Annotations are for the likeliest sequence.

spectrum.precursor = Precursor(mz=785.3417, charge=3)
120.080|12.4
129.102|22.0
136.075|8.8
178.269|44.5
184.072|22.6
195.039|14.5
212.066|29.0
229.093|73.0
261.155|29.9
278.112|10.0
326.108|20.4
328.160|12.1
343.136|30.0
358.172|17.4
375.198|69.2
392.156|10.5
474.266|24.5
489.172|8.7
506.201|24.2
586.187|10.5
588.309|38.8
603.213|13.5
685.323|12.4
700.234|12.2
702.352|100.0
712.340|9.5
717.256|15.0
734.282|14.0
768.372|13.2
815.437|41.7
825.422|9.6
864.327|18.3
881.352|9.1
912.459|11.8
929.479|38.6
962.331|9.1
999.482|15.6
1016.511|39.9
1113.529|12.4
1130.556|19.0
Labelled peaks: Imm-F 120.080, y1-H2O 129.102, Imm-Y 136.075, b2-NH3 212.066, b2 229.093, y2 261.155, NY internal 278.112, b3-NH3 326.108, NNV internal 328.160, b3 343.136, y3-NH3 358.172, y3 375.198, NNY internal 392.156, y4 474.266, b4-NH3 489.172, b4 506.201, y5 588.309, b5-NH3 603.213, y6-NH3 685.323, y6 702.352, b6-NH3 717.256, b6 734.282, y7 815.437, b7-NH3 864.327, b7 881.352, y8-NH3 912.459, y8 929.479, y9-NH3 999.482, y9 1016.511, y10-NH3 1113.529, y10 1130.556
Best hit: NNNYNNFDNNNSNINNVNNK
Confidence: very strong, 99%
Next best: none in contention
Modified residues: none
Chemical formula: C94H140N34O38
Matched intensity: 85%
Bond coverage: 14 of 19
Organism: Saccharomyces cerevisiae
Residues the ladder does not order: D8-N10, N19-K20

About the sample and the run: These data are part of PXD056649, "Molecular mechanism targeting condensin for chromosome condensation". Sample source (organism): Saccharomyces cerevisiae. Sample details: material: recombinant Sgo1 (350-590) with Ycg1 (6-932, delta 499-555)-Brn1 (384-529); treatment: BS3 crosslinking; extract: gel band, trypsin digest. Proteolytic enzyme: trypsin. The experiment used Orbitrap Fusion Lumos as its mass spectrometer.